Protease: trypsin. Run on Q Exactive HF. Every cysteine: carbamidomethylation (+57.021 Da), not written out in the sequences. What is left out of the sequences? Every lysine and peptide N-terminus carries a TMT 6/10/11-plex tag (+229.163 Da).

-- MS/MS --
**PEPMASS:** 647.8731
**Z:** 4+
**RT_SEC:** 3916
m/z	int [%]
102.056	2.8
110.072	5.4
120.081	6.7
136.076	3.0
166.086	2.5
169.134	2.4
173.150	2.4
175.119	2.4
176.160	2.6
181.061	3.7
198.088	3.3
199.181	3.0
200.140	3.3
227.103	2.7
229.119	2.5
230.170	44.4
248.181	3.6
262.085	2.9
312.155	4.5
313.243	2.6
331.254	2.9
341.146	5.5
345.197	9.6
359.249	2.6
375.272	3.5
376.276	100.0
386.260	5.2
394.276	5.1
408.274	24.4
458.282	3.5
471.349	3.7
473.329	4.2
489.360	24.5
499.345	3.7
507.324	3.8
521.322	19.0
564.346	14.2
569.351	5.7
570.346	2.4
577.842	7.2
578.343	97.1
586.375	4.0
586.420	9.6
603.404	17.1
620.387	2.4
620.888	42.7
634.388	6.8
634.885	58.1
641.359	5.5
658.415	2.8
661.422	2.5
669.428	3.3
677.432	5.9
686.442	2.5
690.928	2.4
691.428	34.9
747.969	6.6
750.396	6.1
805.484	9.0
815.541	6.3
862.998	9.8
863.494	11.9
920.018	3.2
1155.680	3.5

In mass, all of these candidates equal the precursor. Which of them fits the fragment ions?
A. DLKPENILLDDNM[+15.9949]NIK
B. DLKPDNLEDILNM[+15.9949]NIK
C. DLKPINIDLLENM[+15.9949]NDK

Which one? A, DLKPENILLDDNM[+15.9949]NIK.

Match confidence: 99%
What each peak is: 102.056 imm. E, 227.103 int. PE, 229.119 int. LD, 230.170 intact tag, 262.085 int. NM[+15.9949], 341.146 int. PEN, 345.197 b1, 359.249 y1-NH3, 376.276 y1, 408.274 b3^2, 458.282 b2, 471.349 y2-H2O, 489.360 y2, 521.322 b5^2, 578.343 b6^2, 586.375 y3-NH3, 603.404 y3, 634.885 b7^2, 686.442 y4-CH4SO, 691.428 b8^2, 747.969 b9^2, 805.484 b10^2, 815.541 b3, 862.998 b11^2, 863.494 parent^3, 920.018 b12^2, 1155.680 b6